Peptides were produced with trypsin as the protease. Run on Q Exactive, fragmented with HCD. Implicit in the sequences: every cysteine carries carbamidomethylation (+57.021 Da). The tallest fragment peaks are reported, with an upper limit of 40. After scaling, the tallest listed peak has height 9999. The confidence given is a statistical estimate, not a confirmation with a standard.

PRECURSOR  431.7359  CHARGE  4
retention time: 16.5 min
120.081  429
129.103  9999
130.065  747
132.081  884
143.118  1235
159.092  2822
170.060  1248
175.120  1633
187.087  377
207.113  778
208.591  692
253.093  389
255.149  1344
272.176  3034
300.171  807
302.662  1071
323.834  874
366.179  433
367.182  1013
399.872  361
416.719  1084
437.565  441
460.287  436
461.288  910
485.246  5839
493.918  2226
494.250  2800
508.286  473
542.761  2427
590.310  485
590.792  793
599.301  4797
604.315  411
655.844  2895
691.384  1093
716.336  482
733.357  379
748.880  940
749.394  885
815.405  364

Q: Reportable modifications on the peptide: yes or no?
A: Nope.

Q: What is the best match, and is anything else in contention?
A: VKWILDHVEGSRER
Estimated confidence: 0.99

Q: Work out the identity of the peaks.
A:
175.120,y1+
604.315,y5+
302.662,y5++
733.357,y6+
367.182,y6++
416.719,y7++
485.246,y8++
323.834,y8+++
542.761,y9++
599.301,y10++
399.872,y10+++
655.844,y11++
437.565,y11+++
748.880,y12++
716.336,y6-NH3+
815.405,y7-NH3+
590.792,y10-NH3++
253.093,int DH
272.176,int WI-CO
300.171,int WI
366.179,int LDH
159.092,Imm-W

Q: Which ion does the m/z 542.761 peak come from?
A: The signal at m/z 542.761 is annotated y9++: the last 9 residues (DHVEGSRER), charge 2+.

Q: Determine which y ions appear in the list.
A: y1, y5, y6, y7, y8, y9, y10, y11 and y12.